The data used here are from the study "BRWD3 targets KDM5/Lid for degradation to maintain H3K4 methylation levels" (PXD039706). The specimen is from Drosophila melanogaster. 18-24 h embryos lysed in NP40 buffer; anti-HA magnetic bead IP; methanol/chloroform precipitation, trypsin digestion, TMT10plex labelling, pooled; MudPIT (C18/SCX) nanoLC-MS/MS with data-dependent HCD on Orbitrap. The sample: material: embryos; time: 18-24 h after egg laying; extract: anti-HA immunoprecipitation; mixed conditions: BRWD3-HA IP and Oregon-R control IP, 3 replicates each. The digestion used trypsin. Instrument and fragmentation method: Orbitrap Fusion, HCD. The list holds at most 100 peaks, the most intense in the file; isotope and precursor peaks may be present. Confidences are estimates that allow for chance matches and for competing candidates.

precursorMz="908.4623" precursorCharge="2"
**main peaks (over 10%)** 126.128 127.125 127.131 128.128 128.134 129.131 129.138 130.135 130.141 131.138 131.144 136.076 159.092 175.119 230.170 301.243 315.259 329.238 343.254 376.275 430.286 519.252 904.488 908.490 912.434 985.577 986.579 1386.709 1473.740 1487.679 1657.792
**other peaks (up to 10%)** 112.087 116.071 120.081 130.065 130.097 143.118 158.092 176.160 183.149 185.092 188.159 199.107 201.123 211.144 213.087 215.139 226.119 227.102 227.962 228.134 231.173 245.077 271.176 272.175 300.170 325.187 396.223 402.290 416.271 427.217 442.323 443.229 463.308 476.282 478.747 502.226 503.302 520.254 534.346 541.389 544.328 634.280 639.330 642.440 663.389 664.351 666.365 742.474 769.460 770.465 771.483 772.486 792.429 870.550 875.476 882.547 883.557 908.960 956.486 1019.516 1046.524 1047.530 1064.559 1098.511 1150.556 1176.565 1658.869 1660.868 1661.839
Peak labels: immonium R-NH3 = 112.087 | reporter = 126.128 | reporter = 127.125 | reporter = 127.131 | reporter = 128.128 | reporter = 128.134 | reporter = 129.131 | reporter = 129.138 | reporter = 130.135 | reporter = 130.141 | reporter = 131.138 | reporter = 131.144 | immonium Y = 136.076 | y1-NH3 = 158.092 | immonium W = 159.092 | y1 = 175.119 | tag ion = 230.170 | tag ion isotope = 231.173 | y2-NH3 = 271.176 | a1 = 301.243 | b1 = 329.238 | b2 = 416.271 | y4 = 476.282 | b3 = 503.302 | b4 = 666.365 | y7 = 904.488 | b6 = 912.434 | y8 = 1019.516 | b7 = 1098.511 | y9 = 1150.556 | y12 = 1487.679
Assignment: [+229.1629]-VSSYMDWIESTIR, probability 0.99
Mods: a TMT 6/10/11-plex tag on the N-terminus | Calculated monoisotopic mass: 1814.9076 Da | Precursor error: +1.4 ppm | Explained intensity: 61% | Bonds covered: 9 of 12 | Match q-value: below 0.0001 | Taxon: Drosophila melanogaster | Precursor neutral mass: 1814.910 Da